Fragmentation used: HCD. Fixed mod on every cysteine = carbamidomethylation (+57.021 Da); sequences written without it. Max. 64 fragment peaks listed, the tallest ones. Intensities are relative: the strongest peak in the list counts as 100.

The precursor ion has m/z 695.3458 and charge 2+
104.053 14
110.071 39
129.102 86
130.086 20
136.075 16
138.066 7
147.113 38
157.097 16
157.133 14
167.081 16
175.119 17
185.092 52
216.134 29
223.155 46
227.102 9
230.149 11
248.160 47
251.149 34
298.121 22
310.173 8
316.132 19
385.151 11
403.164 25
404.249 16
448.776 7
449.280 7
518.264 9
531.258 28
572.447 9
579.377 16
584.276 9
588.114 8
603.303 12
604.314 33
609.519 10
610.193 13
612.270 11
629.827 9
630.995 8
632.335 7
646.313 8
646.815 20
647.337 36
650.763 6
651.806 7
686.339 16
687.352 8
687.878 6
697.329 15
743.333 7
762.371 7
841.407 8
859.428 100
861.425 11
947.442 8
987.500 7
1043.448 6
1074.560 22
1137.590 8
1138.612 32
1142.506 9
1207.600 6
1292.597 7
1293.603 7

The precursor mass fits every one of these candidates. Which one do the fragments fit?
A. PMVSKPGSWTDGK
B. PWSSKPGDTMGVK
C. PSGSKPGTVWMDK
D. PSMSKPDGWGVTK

Which one? D, PSMSKPDGWGVTK.

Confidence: 0.99
Marked peaks: 147.113: y1 | 248.160: y2 | 404.249: y4 | 762.371: y7 | 859.428: y8 | 1074.560: y10 | 603.303: y11++ | 646.815: y12++ | 185.092: b2 | 316.132: b3 | 403.164: b4 | 531.258: b5 | 743.333: b7 | 129.102: y1-H2O | 130.086: y1-NH3 | 230.149: y2-H2O | 167.081: b2-H2O | 298.121: b3-H2O | 385.151: b4-H2O | 157.097: a2 | 686.339: prec-H2O++ | 216.134: int. SK | 104.053: immonium M